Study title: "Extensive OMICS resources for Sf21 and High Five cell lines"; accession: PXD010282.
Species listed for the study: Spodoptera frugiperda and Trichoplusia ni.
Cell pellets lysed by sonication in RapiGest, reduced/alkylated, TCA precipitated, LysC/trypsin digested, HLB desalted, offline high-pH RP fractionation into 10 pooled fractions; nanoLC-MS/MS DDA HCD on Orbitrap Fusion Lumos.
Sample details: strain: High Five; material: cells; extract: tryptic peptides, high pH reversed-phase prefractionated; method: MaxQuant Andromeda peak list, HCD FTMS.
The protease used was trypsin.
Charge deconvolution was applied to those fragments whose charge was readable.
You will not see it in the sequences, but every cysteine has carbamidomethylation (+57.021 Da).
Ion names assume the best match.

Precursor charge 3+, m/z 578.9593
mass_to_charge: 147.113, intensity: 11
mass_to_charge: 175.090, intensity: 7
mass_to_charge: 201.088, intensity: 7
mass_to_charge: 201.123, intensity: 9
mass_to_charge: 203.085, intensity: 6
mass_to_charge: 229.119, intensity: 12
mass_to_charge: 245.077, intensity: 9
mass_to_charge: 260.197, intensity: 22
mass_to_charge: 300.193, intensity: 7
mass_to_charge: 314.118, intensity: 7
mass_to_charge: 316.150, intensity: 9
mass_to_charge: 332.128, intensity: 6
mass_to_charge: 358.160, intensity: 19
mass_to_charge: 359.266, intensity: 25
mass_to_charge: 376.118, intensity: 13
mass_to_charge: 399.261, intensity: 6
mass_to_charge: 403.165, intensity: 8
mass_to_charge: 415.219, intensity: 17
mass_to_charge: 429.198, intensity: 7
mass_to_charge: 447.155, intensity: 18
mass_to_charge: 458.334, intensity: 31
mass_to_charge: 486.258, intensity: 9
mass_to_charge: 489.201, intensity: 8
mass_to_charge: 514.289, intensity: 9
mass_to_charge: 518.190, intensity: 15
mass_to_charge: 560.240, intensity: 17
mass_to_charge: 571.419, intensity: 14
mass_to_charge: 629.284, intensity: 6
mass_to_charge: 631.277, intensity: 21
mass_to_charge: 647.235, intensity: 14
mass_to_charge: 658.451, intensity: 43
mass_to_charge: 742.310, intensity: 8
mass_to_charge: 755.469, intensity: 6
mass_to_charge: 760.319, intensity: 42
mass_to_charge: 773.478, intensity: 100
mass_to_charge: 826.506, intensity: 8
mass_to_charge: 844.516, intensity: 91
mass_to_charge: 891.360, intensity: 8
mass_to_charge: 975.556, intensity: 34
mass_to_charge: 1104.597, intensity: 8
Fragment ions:
147.113  y1 +K
260.197  y2 +L
359.266  y3 +V
458.334  y4 +V
571.419  y5 +I
658.451  y6 +S
773.478  y7 +D
844.516  y8 +A
975.556  y9 +M
1104.597  y10 +E
229.119  b2 +LD
358.160  b3 +E
489.201  b4 +M
560.240  b5 +A
631.277  b6 +A
760.319  b7 +E
891.360  b8 +M
755.469  y7-H2O
826.506  y8-H2O
742.310  b7-H2O
201.123  a2
175.090  int. MA-CO
201.088  int. AE
203.085  int. MA
245.077  int. DE
300.193  int. SIV
314.118  int. EMA-H2O
316.150  int. DSI
332.128  int. EMA
376.118  int. DEM
399.261  int. SIVV
403.165  int. EMAA
415.219  int. DSIV
447.155  int. DEMA
Leading candidate: LDEMAAEMADSIVVLK
Confidence: 99%
Molecular formula: C74H127N17O26S2
Share of listed intensity explained: 92%
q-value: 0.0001
Neutral mass: 1733.856 Da